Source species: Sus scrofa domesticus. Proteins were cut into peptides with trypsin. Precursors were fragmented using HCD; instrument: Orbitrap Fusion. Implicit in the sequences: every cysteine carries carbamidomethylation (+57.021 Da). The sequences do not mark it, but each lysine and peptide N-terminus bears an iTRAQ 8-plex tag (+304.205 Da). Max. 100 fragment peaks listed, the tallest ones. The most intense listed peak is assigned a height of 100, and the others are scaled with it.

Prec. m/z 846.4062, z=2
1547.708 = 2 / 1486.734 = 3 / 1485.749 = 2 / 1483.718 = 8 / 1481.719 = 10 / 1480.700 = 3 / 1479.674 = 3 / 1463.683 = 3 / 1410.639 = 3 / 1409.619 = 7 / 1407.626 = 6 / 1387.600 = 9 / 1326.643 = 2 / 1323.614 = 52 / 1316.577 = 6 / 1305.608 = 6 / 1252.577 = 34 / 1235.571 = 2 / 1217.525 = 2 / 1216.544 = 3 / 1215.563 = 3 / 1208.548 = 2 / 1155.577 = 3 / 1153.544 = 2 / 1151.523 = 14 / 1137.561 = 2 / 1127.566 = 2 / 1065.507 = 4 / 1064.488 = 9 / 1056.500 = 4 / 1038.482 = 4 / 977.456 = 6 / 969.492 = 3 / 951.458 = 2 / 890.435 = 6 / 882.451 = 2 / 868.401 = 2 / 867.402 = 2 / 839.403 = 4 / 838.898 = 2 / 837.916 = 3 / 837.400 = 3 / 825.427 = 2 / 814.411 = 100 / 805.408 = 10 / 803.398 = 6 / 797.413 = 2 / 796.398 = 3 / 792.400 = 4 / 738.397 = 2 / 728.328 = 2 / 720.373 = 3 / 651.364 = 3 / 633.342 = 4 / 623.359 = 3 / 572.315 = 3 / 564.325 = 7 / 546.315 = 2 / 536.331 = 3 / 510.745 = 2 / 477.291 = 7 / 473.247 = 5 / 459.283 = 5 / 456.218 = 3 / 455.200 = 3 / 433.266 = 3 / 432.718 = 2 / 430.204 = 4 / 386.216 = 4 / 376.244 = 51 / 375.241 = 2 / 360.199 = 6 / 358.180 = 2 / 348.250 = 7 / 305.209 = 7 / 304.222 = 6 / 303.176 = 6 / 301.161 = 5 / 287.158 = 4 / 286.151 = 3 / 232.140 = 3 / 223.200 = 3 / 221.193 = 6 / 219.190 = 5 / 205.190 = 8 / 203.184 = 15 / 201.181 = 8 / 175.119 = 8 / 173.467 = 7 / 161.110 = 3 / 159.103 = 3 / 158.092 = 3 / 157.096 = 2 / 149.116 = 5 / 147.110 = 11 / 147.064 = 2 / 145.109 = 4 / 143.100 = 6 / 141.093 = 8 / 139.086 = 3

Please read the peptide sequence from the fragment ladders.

The precursor appears at m/z 846.4062 with charge 2+; its neutral mass is 1690.798 Da.

Reading from the C-terminal end, the y series starts at water plus a proton (19.018):
y1 175.119: +156.101 = R
y2 232.140: +57.021 = G
y3 303.176: +71.036 = A
y? 867.402: +564.226 = an unassigned stretch
y? 1316.577: +449.175 = an unassigned stretch
Step from the last y ion to MH+: 375.23 = A with the terminal +304.21

b series, N-terminal residue first, counted from a proton (1.007):
b1 376.244: +375.237 = A with the terminal +304.21
b2 477.291: +101.047 = T
b3 564.325: +87.034 = S
b4 651.364: +87.039 = S
b5 738.397: +87.033 = S
b6 825.427: +87.030 = S
b7 882.451: +57.024 = G
b8 969.492: +87.041 = S
b? 1155.577: +186.085 = a gap consistent with W, or S + V

Between the cleavages of b 1155.577 and y 303.176, by the precursor mass: 234.06 = a gap consistent with M(+15.99) + S

Combined: ATSSSSGS[186.085 Da][234.06 Da]AGR. These steps give only the mass of each gap.

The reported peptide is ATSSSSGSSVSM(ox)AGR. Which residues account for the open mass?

Gap 186.085 -> SV (186.100)
Gap 234.06 -> SM(ox) (234.067)
Peptide mass: 1690.810 Da (calculated).

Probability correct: 0.99
Explained peaks: 158.09 is y1-NH3; 175.12 is y1; 232.14 is y2; 286.15 is y3-NH3; 303.18 is y3; 348.25 is a1; 376.24 is b1; 386.22 is y4-CH4SO; 459.28 is b2-H2O; 473.25 is y5-CH4SO; 477.29 is b2; 536.33 is a3; 546.32 is b3-H2O; 564.33 is b3; 572.32 is y6-CH4SO; 633.34 is b4-H2O; 651.36 is b4; 720.37 is b5-H2O; 738.40 is b5; 803.40 is y9-CH4SO; 814.41 is parent-CH4SO++; 825.43 is b6; 837.40 is parent-H2O++; 867.40 is y9; 868.40 is y9 iso1; 882.45 is b7; 890.44 is y10-CH4SO; 951.46 is b8-H2O; 969.49 is b8; 1038.48 is b9-H2O; 1056.50 is b9; 1137.56 is b10-H2O; 1151.52 is y13-CH4SO; 1155.58 is b10; 1252.58 is y14-CH4SO; 1316.58 is y14